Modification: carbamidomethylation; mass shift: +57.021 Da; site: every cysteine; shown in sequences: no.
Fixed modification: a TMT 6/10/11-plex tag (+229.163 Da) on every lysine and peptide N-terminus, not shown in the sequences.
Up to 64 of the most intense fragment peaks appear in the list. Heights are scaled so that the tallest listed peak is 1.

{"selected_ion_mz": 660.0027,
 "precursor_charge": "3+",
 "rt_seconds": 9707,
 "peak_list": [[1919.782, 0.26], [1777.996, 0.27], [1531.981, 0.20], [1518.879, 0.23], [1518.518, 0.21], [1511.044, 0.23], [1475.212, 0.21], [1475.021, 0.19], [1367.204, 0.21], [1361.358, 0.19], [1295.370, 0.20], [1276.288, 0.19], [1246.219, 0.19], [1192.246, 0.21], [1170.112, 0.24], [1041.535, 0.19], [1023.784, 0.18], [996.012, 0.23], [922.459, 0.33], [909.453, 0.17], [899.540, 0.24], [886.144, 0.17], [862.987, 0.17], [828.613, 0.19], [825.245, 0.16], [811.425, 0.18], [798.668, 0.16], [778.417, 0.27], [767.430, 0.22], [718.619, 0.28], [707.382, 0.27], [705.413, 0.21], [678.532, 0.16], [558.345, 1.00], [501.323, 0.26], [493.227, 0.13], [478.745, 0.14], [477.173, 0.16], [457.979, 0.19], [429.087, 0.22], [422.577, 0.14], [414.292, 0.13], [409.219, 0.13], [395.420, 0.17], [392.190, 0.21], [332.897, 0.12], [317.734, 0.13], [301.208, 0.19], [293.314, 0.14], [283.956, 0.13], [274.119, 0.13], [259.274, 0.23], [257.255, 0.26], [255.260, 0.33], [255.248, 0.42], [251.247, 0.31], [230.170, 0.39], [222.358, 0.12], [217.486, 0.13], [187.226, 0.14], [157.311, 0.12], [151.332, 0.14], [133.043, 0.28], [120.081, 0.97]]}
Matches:
- ALSGFCGFMAANLYAR (0.99)
Chemical formula: C86[13C]4H137N22[15N]O23S2
Explained intensity: 35%
Bonds covered: 10 of 15
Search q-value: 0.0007
Source protein: Coatomer subunit beta (A0A3Q2DQT9)
Position in protein: 883-898
Protein's organism: Cyprinodon variegatus
Order not fixed by the main ion series: C6-G7, A11-L13, Y14-R16
Peak assignments: y_3 +YAR at 409.22; y_6 +ANL at 707.38; y_7 +A at 778.42; y_8 +M at 909.45; y_13+++ at 493.23; b_1 +A at 301.21; b_2 +L at 414.29; b_3 +S at 501.32; b_4 +G at 558.35; b_5 +F at 705.41; b_7 +CG at 922.46; y_3-NH3 at 392.19; int MAA at 274.12; Imm-F at 120.08; Imm-C(cam) at 133.04; intact tag at 230.17

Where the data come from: Origin (species): Cyprinodon variegatus. The sample: run type: fraction series; material: liver; sex: male; TMT mix: 5 ethinyl estradiol 100 ng/L pools and 5 solvent control (DMSO) pools; time: 7 days exposure. Digest: trypsin. The mass spectrometer was LTQ Orbitrap Elite.